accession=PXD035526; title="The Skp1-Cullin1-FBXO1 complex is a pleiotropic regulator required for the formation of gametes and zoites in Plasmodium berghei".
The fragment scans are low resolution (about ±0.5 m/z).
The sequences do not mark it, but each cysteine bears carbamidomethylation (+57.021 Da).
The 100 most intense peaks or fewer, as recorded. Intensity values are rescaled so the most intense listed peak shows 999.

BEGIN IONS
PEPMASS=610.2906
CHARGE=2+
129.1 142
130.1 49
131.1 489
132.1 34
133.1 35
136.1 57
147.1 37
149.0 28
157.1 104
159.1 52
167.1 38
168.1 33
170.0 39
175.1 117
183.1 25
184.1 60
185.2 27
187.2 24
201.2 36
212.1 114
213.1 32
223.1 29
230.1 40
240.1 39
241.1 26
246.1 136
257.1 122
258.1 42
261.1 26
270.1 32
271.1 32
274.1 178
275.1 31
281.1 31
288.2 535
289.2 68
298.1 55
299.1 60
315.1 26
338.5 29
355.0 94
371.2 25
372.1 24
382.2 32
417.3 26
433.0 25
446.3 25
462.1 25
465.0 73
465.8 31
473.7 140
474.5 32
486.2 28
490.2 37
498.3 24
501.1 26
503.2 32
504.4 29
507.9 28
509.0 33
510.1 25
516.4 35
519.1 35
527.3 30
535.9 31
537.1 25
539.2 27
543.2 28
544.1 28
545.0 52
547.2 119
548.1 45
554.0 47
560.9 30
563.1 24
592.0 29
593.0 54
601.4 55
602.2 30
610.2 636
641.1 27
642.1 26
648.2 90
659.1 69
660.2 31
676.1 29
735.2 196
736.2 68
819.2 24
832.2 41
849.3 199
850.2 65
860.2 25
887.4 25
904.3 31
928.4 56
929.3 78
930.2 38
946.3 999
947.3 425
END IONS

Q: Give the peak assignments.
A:
mz,ion
175.1,y1 +R
288.2,y2 +I
490.2,y4 +SD
547.2,y5 +G
648.2,y6 +T
735.2,y7 +S
849.3,y8 +N
946.3,y9 +P
473.7,y9++
274.1,b2 +LC
371.2,b3 +P
157.1,y1-H2O
928.4,y9-H2O
246.1,a2
548.1,y5 isotope
736.2,y7 isotope
850.2,y8 isotope
947.3,y9 isotope

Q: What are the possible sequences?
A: LCPNSTGSDIR
How sure: confident, 99%

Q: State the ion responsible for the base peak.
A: At m/z 946.3: y9, corresponding to the last 9 residues (PNSTGSDIR), charge 1+.

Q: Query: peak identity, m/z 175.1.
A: m/z: 175.1 | Ion: y1 | Description: the last residue (R), charge 1+

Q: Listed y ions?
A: y1, y2, y4, y5, y6, y7, y8 and y9.